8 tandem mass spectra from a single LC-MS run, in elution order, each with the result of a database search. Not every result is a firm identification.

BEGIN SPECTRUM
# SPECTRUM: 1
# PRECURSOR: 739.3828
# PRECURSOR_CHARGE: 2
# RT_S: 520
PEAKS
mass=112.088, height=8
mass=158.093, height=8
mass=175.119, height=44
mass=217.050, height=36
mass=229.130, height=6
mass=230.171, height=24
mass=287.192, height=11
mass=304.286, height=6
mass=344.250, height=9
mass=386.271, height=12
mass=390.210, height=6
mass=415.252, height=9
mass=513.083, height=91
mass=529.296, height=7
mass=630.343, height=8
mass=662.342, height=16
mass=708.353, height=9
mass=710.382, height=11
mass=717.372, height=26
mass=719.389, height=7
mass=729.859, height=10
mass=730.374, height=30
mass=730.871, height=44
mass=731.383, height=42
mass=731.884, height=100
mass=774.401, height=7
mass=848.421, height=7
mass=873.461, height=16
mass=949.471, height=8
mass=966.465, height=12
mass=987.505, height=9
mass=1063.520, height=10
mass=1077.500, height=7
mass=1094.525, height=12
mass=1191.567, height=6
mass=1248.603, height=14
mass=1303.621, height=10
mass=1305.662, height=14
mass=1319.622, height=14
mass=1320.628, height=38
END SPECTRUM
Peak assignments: 175.119 y1, 390.210 y4, 848.421 y9, 949.471 y10, 1063.520 y11, 1191.567 y12, 287.192 b1, 415.252 b2, 529.296 b3, 630.343 b4, 717.372 b5, 774.401 b6, 873.461 b7, 987.505 b8, 158.093 y1-NH3, 229.130 y2-NH3, 730.374 parent-H2O++, 730.871 parent-NH3++, 112.088 Imm-R-NH3, 230.171 whole tag
ID: (tmt)-GQNTSGVNTGSAR
Conf.: 99%
Next best: none in contention
Chemical formula: C55[13C]4H101N20[15N]O23 | Backbone bonds with an ion: 10 of 12 | From protein: Fibronectin type III domain containing 3a (Fndc3a, A0A8I6AXU9) | Location: 244-256

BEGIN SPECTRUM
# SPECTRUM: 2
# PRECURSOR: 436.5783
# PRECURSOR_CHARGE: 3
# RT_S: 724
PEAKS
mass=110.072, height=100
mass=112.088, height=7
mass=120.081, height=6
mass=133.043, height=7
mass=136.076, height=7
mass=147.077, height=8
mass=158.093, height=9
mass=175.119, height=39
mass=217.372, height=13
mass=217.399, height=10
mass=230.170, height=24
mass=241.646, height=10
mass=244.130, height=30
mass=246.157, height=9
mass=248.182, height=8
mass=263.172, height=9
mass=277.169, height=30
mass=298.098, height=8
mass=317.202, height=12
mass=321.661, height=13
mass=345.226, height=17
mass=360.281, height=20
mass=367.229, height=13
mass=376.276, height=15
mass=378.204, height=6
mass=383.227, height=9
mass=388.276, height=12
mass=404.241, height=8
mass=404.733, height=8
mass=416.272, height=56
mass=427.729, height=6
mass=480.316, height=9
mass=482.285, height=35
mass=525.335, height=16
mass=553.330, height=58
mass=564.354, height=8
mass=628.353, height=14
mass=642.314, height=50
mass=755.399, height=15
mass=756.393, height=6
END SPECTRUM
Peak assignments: 175.119 y1, 246.157 y2, 345.226 y3, 482.285 y4, 241.646 y4++, 642.314 y5, 321.661 y5++, 755.399 y6, 378.204 y6++, 317.202 b1, 416.272 b2, 553.330 b3, 277.169 b3++, 158.093 y1-NH3, 388.276 a2, 525.335 a3, 298.098 internal-C(cam)H, 110.072 Imm-H, 112.088 Imm-R-NH3, 133.043 Imm-C(cam), 230.170 whole tag
ID: (tmt)-SVHIC(cam)HVAR
Conf.: 99%
Next best: none in contention
Chemical formula: C53[13C]4H95N18[15N]O14S | Backbone bonds with an ion: 8 of 8 | From protein: Multifunctional protein CAD (Cad, A0A8I5ZMM2) | Location: 1688-1696

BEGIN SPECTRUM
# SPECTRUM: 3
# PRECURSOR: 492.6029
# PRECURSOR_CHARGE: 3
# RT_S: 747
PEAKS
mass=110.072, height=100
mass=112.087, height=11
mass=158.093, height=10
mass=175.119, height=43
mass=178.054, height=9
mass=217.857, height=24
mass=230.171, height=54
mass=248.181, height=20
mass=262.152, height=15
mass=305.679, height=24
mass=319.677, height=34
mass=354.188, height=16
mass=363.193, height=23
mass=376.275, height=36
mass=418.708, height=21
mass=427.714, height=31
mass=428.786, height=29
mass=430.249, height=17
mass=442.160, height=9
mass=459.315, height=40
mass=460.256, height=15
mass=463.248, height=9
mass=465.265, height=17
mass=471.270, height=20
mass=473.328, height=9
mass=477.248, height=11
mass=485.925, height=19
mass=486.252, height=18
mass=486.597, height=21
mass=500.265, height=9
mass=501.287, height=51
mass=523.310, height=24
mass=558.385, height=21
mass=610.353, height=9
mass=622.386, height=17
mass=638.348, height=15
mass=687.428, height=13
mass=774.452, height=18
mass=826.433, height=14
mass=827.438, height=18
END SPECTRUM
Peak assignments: 376.275 y1, 523.310 y2, 430.249 b2, 501.287 b3, 638.348 b4, 319.677 b4++, 363.193 b5++, 427.714 b6++, 477.248 b7++, 459.315 y2-CH4SO, 558.385 y3-CH4SO, 687.428 y4-CH4SO, 774.452 y5-CH4SO, 354.188 b5-H2O++, 418.708 b6-H2O++, 610.353 a4, 471.270 parent-CH4SO+++, 486.597 parent-H2O+++, 110.072 Imm-H, 230.171 whole tag
ID: (tmt)-AEAHSEVM(ox)K(tmt)
Conf.: 99%
Next best: none in contention
Chemical formula: C57[13C]8H108N14[15N]2O20S | Backbone bonds with an ion: 7 of 8 | From protein: Family with sequence similarity 98, member C (Fam98c, F1LQ27) | Location: 240-248

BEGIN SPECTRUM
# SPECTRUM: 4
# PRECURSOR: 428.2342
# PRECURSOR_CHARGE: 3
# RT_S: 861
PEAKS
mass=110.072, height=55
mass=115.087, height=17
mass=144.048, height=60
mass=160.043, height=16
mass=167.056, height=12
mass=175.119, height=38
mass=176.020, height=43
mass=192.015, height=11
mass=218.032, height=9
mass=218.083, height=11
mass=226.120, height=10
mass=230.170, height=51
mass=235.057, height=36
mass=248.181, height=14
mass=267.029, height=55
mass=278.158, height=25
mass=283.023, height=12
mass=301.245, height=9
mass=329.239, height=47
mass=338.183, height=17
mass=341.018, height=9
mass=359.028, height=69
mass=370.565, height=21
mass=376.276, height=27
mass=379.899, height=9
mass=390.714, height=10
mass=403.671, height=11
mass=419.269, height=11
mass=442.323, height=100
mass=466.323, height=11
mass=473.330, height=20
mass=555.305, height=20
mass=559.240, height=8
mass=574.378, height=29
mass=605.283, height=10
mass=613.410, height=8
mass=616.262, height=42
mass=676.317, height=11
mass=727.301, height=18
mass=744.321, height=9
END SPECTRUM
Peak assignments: 175.119 y1, 559.240 y4, 616.262 y5, 744.321 y6, 329.239 b1, 442.323 b2, 727.301 y6-NH3, 301.245 a1, 110.072 Imm-H, 230.170 whole tag
ID: (tmt)-VIPQGSC(cam)HR
Conf.: 99%
Next best: none in contention
Chemical formula: C51[13C]4H92N17[15N]O15S | Backbone bonds with an ion: 6 of 8 | From protein: Cartilage intermediate layer protein (Cilp, A0ABK0LIQ2) | Location: 1027-1035

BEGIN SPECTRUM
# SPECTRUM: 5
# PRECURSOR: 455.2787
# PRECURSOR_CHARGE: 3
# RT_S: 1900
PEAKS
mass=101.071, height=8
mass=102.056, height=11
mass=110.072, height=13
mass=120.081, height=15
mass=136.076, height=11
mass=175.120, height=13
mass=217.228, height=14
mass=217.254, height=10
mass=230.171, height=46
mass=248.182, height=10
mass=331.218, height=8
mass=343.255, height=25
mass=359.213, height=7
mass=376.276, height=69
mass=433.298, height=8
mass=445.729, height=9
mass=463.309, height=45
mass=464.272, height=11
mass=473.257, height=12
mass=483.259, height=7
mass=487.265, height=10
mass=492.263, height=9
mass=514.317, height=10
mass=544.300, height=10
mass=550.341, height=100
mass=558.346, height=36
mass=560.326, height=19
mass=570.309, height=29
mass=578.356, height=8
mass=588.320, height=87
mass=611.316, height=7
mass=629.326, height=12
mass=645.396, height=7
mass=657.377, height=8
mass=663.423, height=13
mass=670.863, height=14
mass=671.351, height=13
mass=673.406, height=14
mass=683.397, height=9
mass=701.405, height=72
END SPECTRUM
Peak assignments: 376.276 y1, 463.309 y2, 550.341 y3, 663.423 y4, 359.213 b1, 487.265 b3, 588.320 b4, 701.405 b5, 570.309 b4-H2O, 683.397 b5-H2O, 331.218 a1, 560.326 a4, 673.406 a5, 102.056 Imm-E, 230.171 whole tag
ID: (tmt)-EAGTLLSSK(tmt)
Conf.: 99%
Next best: none in contention
Chemical formula: C54[13C]8H108N12[15N]2O19 | Backbone bonds with an ion: 7 of 8 | From protein: Ankyrin repeat and MYND domain containing 2 (Ankmy2, A0ABK0LW01) | Location: 91-99

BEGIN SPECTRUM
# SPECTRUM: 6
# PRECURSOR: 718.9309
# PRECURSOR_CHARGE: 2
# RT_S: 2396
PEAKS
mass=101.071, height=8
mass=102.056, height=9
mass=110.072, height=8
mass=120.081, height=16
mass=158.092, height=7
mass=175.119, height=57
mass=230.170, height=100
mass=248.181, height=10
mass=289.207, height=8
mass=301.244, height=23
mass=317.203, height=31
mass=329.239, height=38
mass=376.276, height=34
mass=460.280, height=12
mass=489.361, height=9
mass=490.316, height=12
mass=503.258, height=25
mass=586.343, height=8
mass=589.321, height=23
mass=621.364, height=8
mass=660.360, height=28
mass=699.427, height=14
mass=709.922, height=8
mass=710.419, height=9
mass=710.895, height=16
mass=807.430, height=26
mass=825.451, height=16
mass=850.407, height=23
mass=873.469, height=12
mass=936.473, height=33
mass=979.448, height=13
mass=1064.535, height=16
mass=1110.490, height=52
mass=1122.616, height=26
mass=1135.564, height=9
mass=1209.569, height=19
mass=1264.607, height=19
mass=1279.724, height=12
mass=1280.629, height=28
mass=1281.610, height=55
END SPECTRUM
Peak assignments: 376.276 y1, 489.361 y2, 317.203 a1, 709.922 parent-H2O++, 710.419 parent-NH3++, 101.071 Imm-Q, 120.081 Imm-F, 230.170 whole tag
ID: (tmt)-DSQFQIIK(tmt)
Conf.: 60%
Next best: (tmt)-VMLTTAGGTK(tmt) (prob. 5%)
More than one peptide fits the precursor and some of the fragments.
Probable co-eluting peptide: (tmt)-VMEAFEQAER (2+, m/z 719.87): 175.119 y1, 460.280 b2, 503.258 y4, 589.321 b3, 660.360 b4, 807.430 b5, 850.407 y7, 936.473 b6, 979.448 y8, 1064.535 b7, 1110.490 y9, 1135.564 b8, 1264.607 b9

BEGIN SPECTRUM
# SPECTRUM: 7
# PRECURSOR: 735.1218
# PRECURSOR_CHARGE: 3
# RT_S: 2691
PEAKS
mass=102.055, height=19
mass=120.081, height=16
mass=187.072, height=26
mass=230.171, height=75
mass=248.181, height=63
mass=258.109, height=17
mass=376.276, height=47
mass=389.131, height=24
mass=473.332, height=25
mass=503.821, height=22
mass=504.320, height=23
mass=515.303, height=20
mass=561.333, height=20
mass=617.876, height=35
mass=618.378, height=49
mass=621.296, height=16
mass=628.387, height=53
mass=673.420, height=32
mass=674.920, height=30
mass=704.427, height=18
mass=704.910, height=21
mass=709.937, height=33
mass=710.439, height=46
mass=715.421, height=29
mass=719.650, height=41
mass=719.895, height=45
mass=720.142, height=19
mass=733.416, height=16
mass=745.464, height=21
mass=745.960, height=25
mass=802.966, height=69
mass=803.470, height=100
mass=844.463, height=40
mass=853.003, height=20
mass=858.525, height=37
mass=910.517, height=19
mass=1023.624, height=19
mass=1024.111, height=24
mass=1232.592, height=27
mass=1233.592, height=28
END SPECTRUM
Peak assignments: 376.276 y1, 858.525 y6, 618.378 b3, 733.416 b4, 673.420 b8++, 120.081 Imm-F, 230.171 whole tag
ID: (tmt)-FLQDALAK(tmt)PQGTVK(tmt)
Conf.: 90%
Next best: none in contention
Chemical formula: C93[13C]12H174N21[15N]3O26 | Backbone bonds with an ion: 4 of 13 | From protein: Aspartate--tRNA ligase, mitochondrial (Dars2, Q3KRD0) | Location: 354-367

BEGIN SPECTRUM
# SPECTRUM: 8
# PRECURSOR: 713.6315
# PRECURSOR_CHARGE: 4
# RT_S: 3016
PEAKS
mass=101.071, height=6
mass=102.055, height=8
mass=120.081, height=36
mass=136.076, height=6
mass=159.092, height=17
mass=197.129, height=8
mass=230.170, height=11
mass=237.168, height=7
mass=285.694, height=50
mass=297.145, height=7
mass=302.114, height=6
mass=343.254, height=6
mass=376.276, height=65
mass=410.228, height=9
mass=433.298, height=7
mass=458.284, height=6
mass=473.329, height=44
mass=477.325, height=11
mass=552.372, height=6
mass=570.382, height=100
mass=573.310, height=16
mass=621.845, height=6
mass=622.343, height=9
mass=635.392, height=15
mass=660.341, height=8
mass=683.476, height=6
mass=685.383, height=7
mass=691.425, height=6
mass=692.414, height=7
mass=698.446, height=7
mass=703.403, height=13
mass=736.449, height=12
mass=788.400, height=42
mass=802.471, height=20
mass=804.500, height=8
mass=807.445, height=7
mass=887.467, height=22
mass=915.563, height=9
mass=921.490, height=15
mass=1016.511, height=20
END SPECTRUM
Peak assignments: 376.276 y1, 477.325 y2, 635.392 y4, 736.449 y5, 343.254 b1, 703.403 b4, 802.471 b5, 915.563 b6, 1016.511 y17-H2O++, 685.383 b4-H2O, 101.071 Imm-Q, 102.055 Imm-E, 159.092 Imm-W, 230.170 whole tag
ID: (tmt)-LLC(cam)SVIGGTDQAQWEDITGTTK(tmt)
Conf.: 90%
Next best: none in contention
Chemical formula: C118[13C]8H205N29[15N]2O41S | Backbone bonds with an ion: 8 of 21 | From protein: Ankyrin 1 (Ank1, A0A8I5ZJ94) | Location: 1213-1234

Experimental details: This sample is of Rattus norvegicus origin. Recorded for this sample: material: adenohypophysis; multiplexed conditions: negative control and GnRH (gonadorelin) treated. Protein digestion was performed with trypsin. Measured on Q Exactive HF (HCD).